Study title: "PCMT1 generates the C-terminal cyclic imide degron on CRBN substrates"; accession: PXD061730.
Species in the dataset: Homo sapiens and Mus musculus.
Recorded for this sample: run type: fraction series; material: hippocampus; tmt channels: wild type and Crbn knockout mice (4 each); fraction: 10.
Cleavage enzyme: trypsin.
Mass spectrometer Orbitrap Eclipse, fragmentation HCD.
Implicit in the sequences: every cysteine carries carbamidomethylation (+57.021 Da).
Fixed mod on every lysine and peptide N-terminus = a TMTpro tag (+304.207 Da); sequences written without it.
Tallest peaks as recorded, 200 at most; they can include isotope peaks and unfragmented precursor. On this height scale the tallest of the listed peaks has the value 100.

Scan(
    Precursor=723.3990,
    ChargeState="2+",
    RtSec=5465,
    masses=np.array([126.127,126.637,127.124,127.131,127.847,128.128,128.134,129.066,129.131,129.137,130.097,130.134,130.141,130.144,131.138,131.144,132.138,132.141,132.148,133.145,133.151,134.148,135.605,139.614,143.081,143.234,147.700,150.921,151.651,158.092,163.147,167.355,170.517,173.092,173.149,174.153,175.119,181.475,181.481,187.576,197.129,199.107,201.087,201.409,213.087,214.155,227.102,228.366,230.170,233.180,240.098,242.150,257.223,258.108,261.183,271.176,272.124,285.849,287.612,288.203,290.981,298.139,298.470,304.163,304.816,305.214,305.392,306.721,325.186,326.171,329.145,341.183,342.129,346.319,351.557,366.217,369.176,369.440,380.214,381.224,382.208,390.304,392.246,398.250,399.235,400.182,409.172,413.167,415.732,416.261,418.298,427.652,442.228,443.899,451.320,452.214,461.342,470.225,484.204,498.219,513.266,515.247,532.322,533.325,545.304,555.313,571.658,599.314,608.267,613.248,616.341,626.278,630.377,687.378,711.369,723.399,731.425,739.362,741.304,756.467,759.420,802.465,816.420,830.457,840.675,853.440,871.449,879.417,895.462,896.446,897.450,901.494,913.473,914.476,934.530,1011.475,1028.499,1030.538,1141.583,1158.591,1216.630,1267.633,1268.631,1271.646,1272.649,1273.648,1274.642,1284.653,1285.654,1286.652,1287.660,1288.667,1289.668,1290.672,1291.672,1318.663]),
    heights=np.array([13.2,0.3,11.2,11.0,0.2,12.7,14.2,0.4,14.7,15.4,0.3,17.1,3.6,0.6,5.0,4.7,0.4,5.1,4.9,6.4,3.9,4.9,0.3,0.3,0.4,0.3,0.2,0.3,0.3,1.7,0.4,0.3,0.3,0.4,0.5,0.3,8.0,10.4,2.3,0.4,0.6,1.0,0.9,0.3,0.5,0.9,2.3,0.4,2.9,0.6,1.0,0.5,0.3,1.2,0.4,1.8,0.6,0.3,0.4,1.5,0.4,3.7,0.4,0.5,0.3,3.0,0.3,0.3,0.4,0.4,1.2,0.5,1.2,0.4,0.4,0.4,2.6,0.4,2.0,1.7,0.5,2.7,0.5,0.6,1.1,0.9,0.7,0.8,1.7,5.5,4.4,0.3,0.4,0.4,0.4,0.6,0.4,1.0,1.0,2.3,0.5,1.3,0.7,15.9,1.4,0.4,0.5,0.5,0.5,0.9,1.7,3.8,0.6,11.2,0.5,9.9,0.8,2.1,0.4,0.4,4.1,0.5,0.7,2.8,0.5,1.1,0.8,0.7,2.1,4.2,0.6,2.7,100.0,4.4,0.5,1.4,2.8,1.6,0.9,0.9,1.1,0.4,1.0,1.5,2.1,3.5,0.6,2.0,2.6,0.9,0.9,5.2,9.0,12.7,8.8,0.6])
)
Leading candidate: LDPEAAEQIR
Certainty: almost certain
PTMs: only the fixed ones
Elemental formula: C56[13C]7H105N15[15N]2O21
Calculated monoisotopic mass: 1444.7846 Da
Intensity explained: 78%
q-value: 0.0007
Precursor neutral mass: 1444.783 Da
Termini: one end was not made by the enzyme
Order not shown by the fragments: none
Fragment annotation: y1 (175.119), y2 (288.203), y3 (416.261), y4 (545.304), y5 (616.341), y6 (687.378), y7 (816.420), y8 (913.473), y9 (1028.499), b1 (418.298), b2 (533.325), b3 (630.377), b4 (759.420), b5 (830.457), b6 (901.494), b7 (1030.538), b8 (1158.591), y1-NH3 (158.092), y2-NH3 (271.176), y3-H2O (398.250), y3-NH3 (399.235), y5-NH3 (599.314), y8-H2O (895.462), y8-NH3 (896.446), y9-NH3 (1011.475), a1 (390.304), a4 (731.425), a5 (802.465), prec²⁺ (723.399), int(AA) (143.081), int(EA-CO) (173.092), int(PE-CO) (199.107), int(EA) (201.087), int(DP) (213.087), int(QI-CO) (214.155), int(PE) (227.102), int(EQ-H2O) (240.098), int(QI) (242.150), int(EQ) (258.108), int(EAA) (272.124), int(PEA) (298.139), int(AEQ) (329.145), int(DPE) (342.129), int(PEAA) (369.176), int(AAEQ) (400.182), int(DPEA) (413.167), int(AEQI) (442.228), int(PEAAE) (498.219), int(PEAAEQ) (626.278), whole tag (305.214), reporter ion (126.127), reporter ion (127.124), reporter ion (127.131), reporter ion (128.128), reporter ion (128.134), reporter ion (129.131), reporter ion (129.137), reporter ion (130.134), reporter ion (130.141), reporter ion (130.144), reporter ion (131.138), reporter ion (131.144), reporter ion (132.138), reporter ion (132.141), reporter ion (132.148), reporter ion (133.145), reporter ion (133.151), reporter ion (134.148), y8-NH3 isotope (897.450), y8 isotope (914.476)